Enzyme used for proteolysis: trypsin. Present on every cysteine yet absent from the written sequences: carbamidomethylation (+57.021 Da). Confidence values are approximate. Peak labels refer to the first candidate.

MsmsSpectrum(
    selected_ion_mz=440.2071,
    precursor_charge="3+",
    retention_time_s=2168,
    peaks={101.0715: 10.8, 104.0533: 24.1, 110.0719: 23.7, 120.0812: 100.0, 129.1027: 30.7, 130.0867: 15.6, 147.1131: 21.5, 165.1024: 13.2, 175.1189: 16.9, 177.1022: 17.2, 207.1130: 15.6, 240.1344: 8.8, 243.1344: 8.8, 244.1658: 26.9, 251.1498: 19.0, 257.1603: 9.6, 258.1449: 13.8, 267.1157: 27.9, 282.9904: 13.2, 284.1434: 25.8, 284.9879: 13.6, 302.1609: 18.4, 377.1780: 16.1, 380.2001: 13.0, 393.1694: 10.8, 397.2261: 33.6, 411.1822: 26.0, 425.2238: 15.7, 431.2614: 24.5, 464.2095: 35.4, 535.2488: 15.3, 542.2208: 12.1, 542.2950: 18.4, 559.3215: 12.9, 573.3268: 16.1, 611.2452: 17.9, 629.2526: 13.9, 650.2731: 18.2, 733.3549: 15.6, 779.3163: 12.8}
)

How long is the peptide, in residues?
The peptide has 11 residues.

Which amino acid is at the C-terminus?
Lysine (K).

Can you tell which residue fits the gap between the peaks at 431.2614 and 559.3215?
Observed difference: 128.0601. Matching residue: glutamine (Q). Residue mass: 128.0586.

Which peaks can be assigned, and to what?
{"129.10": "y1-H2O", "411.18": "b3", "431.26": "y4", "104.05": "immonium M", "110.07": "immonium H", "147.11": "y1", "251.15": "b2", "542.30": "y5-NH3", "611.25": "b5-H2O", "130.09": "y1-NH3", "629.25": "b5", "258.14": "y2-NH3", "559.32": "y5", "542.22": "b4", "101.07": "immonium Q", "393.17": "b3-H2O", "257.16": "y2-H2O"}

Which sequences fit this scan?
1. HLCMSMQGVQK	99%

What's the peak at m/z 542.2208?
The ion b4 gives the peak at m/z 542.2208; it corresponds to the first 4 residues (HLCM), charge 1+.

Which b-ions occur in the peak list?
b2, b3, b4 and b5.

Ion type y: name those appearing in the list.
y1, y4 and y5.

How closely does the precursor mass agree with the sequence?
Taking 440.2070 as the calculated m/z, the error equals +0.2 ppm.